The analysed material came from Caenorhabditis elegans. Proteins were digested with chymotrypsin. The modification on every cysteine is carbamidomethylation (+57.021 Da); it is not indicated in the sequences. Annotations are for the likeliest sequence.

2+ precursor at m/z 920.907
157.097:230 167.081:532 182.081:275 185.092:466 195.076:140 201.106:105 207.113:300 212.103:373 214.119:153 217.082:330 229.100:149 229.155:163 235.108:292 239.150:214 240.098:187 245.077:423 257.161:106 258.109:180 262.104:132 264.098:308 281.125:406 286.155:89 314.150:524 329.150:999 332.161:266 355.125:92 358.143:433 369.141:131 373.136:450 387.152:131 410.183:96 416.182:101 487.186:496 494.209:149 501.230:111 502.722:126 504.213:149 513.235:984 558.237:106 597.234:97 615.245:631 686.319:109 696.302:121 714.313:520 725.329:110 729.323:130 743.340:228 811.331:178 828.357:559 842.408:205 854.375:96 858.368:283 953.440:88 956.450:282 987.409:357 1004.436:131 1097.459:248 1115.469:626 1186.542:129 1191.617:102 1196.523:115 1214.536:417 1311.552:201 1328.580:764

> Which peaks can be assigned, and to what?
182.081 = y1 +Y, 329.150 = y2 +F, 416.182 = y3 +S, 513.235 = y4 +P, 245.077 = b2 +DE, 373.136 = b3 +Q, 501.230 = b4 +K, 729.323 = b6 +PM, 858.368 = b7 +E, 987.409 = b8 +E, 494.209 = b8^2, 1115.469 = b9 +Q, 558.237 = b9^2, 1214.536 = b10 +V, 1328.580 = b11 +N, 355.125 = b3-H2O, 1097.459 = b9-H2O, 1196.523 = b10-H2O, 1311.552 = b11-NH3, 217.082 = a2, 1186.542 = a10, 157.097 = int. PS-CO, 167.081 = int. PS-H2O, 185.092 = int. PS, 201.106 = int. PM-CO, 207.113 = int. SF-CO, 212.103 = int. NP, 214.119 = int. VN, 229.100 = int. PM, 235.108 = int. SF, 240.098 = int. EQ-H2O, 257.161 = int. QK, 258.109 = int. EQ, 314.150 = int. PSF-H2O, 332.161 = int. PSF, 358.143 = int. PME, 369.141 = int. EEQ-H2O, 387.152 = int. EEQ, 487.186 = int. PMEE, 615.245 = int. PMEEQ, 714.313 = int. PMEEQV

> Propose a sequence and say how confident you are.
1) DEQKPMEEQVNPSFY, probability 99%

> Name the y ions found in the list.
y1, y2, y3 and y4.

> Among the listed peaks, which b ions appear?
b2, b3, b4, b6, b7, b8, b9, b10 and b11.